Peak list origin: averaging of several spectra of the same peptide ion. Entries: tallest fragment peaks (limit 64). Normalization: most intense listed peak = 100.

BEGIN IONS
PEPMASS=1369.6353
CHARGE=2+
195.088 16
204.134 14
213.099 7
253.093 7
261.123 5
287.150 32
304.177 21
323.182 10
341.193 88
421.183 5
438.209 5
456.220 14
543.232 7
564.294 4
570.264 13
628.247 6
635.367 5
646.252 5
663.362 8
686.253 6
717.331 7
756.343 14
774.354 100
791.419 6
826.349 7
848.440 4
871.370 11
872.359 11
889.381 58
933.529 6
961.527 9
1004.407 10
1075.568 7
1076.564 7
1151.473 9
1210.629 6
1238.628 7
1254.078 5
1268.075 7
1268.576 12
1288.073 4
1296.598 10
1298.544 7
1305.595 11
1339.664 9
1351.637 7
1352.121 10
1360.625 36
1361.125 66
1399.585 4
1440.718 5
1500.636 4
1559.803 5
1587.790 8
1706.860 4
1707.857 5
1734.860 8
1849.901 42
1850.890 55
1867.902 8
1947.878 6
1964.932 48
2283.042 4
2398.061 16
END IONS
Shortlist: {"FRPYVGAGINYTTFFDN[+0.9840]GFNDHGK": "99%"}
Theoretical neutral mass: 2737.2561 Da; Protein's organism: Escherichia coli
Assignments: 774.354 [y7] | 341.193 [y3] | 1361.125 [parent-NH3++] | 889.381 [y8] | 1850.890 [b16 isotope] | 1964.932 [b17] | 1849.901 [b16] | 1360.625 [parent-H2O++] | 287.150 [b2-NH3] | 304.177 [b2] | 2398.061 [b21] | 195.088 [int(HG)] | 456.220 [y4] | 756.343 [y7-H2O] | 204.134 [y2] | 570.264 [y5] | 1268.576 [b22++ isotope] | 871.370 [y8-H2O] | 872.359 [y8-NH3] | 1004.407 [y9] | 323.182 [y3-H2O] | 1296.598 [b23++] | 1151.473 [y10] | 1339.664 [b12] | 961.527 [b9] | 1587.790 [b14] | 663.362 [b5] | 1734.860 [b15] | 1076.564 [b10 isotope] | 1268.075 [b22++] | 1075.568 [b10] | 1298.544 [y11] | 717.331 [y6] | 253.093 [int(DH)] | 1238.628 [b11] | 1210.629 [a11] | 933.529 [a9] | 791.419 [b7] | 261.123 [int(PY)] | 1707.857 [a15 isotope] | 1440.718 [b13] | 438.209 [y4-H2O] | 1559.803 [a14] | 635.367 [a5] | 1500.636 [y13] | 848.440 [b8] | 1399.585 [y12] | 2283.042 [b20] | 1706.860 [a15] | 1288.073 [b23-NH3++] | 564.294 [b4]

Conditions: The material is from Escherichia coli. For these spectra the fragmentation method was HCD.